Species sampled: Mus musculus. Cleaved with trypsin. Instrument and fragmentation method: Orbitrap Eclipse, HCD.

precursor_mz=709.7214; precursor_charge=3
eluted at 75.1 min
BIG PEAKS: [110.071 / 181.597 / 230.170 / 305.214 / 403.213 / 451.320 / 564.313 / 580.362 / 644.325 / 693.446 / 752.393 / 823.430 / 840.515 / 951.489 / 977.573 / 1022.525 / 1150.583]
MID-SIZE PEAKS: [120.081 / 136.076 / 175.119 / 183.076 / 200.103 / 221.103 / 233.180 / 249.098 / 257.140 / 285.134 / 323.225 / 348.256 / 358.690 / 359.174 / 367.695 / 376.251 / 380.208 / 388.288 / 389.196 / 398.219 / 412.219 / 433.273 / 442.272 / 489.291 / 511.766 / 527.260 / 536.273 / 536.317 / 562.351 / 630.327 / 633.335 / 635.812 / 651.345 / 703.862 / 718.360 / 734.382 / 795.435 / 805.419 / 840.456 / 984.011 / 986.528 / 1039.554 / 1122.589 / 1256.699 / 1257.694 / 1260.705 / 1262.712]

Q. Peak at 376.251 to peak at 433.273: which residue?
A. It works out to 57.022, which fits glycine (G) (residue mass 57.021).

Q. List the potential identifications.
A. (tmtpro)-AGMSTAQAQHFLEK(tmtpro) (confidence 99%)

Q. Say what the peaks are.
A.
- 110.071: immonium H
- 120.081: immonium F
- 200.103: internal AQ
- 257.140: internal HF-28
- 285.134: internal HF
- 305.214: tag ion
- 348.256: a1
- 376.251: b1
- 398.219: internal HFL
- 433.273: b2
- 451.320: y1
- 489.291: y5(2+)
- 527.260: internal HFLE
- 536.317: a3
- 562.351: y2-18
- 564.313: b3
- 580.362: y2
- 633.335: b4-18
- 635.812: b10-17(2+)
- 644.325: b10(2+)
- 651.345: b4
- 693.446: y3
- 734.382: b5-18
- 752.393: b5
- 795.435: a6
- 805.419: b6-18
- 823.430: b6
- 840.515: y4
- 951.489: b7
- 977.573: y5
- 1022.525: b8
- 1122.589: a9
- 1150.583: b9

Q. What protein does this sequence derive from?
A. Glutathione S-transferase kappa 1 (Gstk1, Q9DCM2), residues 145 to 158.

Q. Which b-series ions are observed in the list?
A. b1, b2, b3, b4, b5, b6, b7, b8, b9 and b10.

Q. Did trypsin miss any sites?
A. Zero.